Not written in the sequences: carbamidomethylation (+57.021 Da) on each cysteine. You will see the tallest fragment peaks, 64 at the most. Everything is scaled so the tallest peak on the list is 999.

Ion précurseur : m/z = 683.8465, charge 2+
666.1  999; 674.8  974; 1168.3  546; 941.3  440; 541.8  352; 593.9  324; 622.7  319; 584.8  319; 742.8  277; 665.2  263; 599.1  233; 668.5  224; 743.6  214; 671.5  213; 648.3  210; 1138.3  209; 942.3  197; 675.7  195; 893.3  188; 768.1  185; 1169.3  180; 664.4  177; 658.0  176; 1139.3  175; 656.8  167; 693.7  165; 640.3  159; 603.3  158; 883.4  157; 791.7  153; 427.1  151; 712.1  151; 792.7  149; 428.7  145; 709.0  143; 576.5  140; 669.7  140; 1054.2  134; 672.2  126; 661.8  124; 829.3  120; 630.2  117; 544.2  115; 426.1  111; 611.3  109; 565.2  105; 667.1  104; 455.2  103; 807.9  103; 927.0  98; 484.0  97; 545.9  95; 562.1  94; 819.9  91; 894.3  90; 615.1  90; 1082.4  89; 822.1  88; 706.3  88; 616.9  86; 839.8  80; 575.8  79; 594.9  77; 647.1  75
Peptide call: VVNLNDIDYSSK
Estimated probability: 98%
Modifications: none
Formula: C59H95N15O22
Mass error: +0.6 ppm
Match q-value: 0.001
Measured neutral mass: 1365.678 Da
Order not shown by the fragments: N5-D6, Y9-K12
Matched peaks: 484.0 -> y4, 599.1 -> y5, 712.1 -> y6, 941.3 -> y8, 1054.2 -> y9, 1168.3 -> y10, 584.8 -> y10^2, 426.1 -> b4, 768.1 -> b7, 883.4 -> b8, 575.8 -> y10-H2O^2, 674.8 -> parent-H2O^2, 942.3 -> y8 13C, 1169.3 -> y10 13C

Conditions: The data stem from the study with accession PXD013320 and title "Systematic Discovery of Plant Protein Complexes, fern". Sample: Ceratopteris richardii. The protein sample was treated with trypsin for digestion. Which instrument? Orbitrap Fusion. Low-resolution MS/MS; allow 0.5 m/z on fragment masses.